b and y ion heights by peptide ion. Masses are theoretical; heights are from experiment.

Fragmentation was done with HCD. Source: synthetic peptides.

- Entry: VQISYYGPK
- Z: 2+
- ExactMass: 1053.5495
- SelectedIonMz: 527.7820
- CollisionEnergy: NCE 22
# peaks
	147.113 3.8 y1
	228.134 69.1 b2
	244.166 0.9 y2
	301.187 2.8 y3
	341.218 9.9 b3
	357.676 0.5 y6²⁺
	414.219 0.7 y7²⁺
	428.250 1.0 b4
	464.250 2.6 y4
	478.248 11.5 y8²⁺
	627.314 3.6 y5
	714.346 34.0 y6
	754.377 0.3 b6
	811.398 0.2 b7
	827.430 100.0 y7
	955.488 4.6 y8

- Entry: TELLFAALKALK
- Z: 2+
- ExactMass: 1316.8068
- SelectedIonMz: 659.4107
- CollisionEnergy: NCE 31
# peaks
	147.113 8.6 y1
	231.098 100.0 b2
	260.197 4.3 y2
	331.234 7.8 y3
	344.182 81.6 b3
	357.747 0.5 y7²⁺
	431.281 7.5 y8²⁺
	457.266 12.2 b4
	459.329 10.2 y4
	487.823 7.4 y9²⁺
	544.366 19.5 y10²⁺
	572.413 9.5 y5
	604.334 2.8 b5
	608.887 3.5 y11²⁺
	643.450 22.9 y6
	675.371 1.8 b6
	714.487 47.7 y7
	746.408 2.9 b7
	859.492 1.7 b8
	861.556 94.3 y8
	974.640 43.8 y9
	1058.625 5.1 b10
	1087.724 26.0 y10
	1171.708 2.7 b11
	1216.766 0.5 y11

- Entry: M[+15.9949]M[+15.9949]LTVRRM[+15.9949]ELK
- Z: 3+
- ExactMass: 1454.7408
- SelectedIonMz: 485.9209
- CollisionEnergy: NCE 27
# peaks
	147.113 16.8 y1
	260.197 35.0 y2
	295.078 14.7 b2
	408.162 1.4 b3
	424.742 1.6 y6²⁺
	460.744 4.9 b7²⁺
	524.800 30.2 y8²⁺
	581.342 100.0 y9²⁺
	598.783 38.1 b9²⁺
	654.860 28.5 y10²⁺

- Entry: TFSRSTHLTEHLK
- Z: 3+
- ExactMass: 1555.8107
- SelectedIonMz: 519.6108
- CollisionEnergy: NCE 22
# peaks
	147.113 36.7 y1
	249.123 13.3 b2
	260.197 20.7 y2
	370.719 16.3 y6²⁺
	397.256 8.9 y3
	409.201 100.0 b7²⁺
	439.248 22.4 y7²⁺
	465.743 87.4 b8²⁺
	526.298 11.9 y4
	580.788 19.5 b10²⁺
	627.346 74.0 y5
	649.318 90.0 b11²⁺
	654.855 91.3 y11²⁺
	680.336 7.5 b6
	705.860 69.6 b12²⁺
	740.430 61.5 y6
	817.395 18.6 b7

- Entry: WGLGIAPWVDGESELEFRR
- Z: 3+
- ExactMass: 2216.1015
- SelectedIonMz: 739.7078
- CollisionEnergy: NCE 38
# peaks
	175.119 64.6 y1
	244.108 50.7 b2
	357.192 8.0 b3
	360.711 3.6 y5²⁺
	414.214 14.3 b4
	468.749 8.4 y7²⁺
	478.288 12.6 y3
	527.298 3.4 b5
	561.781 100.0 y9²⁺
	619.294 11.1 y10²⁺
	668.828 15.1 y11²⁺
	720.415 6.0 y5
	761.868 14.4 y12²⁺
	810.394 88.5 y13²⁺
	845.913 47.5 y14²⁺
	902.455 11.7 y15²⁺
	930.966 34.2 y16²⁺
	936.490 6.2 y7
	987.508 6.3 y17²⁺
	1016.018 18.8 y18²⁺
	1122.554 17.7 y9
	1237.581 4.7 y10
	1336.649 4.1 y11
	1619.781 2.8 y13

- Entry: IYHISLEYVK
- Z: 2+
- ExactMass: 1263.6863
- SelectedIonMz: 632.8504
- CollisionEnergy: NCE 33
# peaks
	147.113 31.4 y1
	246.181 16.8 y2
	277.155 4.5 b2
	409.245 15.9 y3
	414.214 73.2 b3
	428.732 1.0 b7²⁺
	494.777 100.0 y8²⁺
	510.263 0.5 b8²⁺
	527.298 8.1 b4
	538.287 6.3 y4
	576.308 21.6 y9²⁺
	614.330 4.9 b5
	651.371 5.6 y5
	727.414 2.8 b6
	738.403 48.5 y6
	851.487 40.6 y7
	856.456 12.9 b7
	988.546 19.6 y8
	1019.520 6.4 b8
	1118.588 1.0 b9
	1151.609 2.8 y9

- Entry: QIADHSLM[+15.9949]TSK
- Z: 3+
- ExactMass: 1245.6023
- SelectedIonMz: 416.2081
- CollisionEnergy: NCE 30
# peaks
	147.113 21.4 y1
	234.145 15.9 y2
	242.150 1.4 b2
	283.140 2.6 b5²⁺
	335.193 16.0 y3
	341.676 1.0 y6²⁺
	383.198 15.3 b7²⁺
	410.205 100.0 y7²⁺
	467.719 21.0 y8²⁺
	482.228 15.3 y4
	503.237 65.2 y9²⁺
	550.756 1.3 b10²⁺
	559.779 6.5 y10²⁺
	595.312 15.9 y5
	682.344 38.9 y6
	819.403 4.0 y7
	934.430 1.0 y8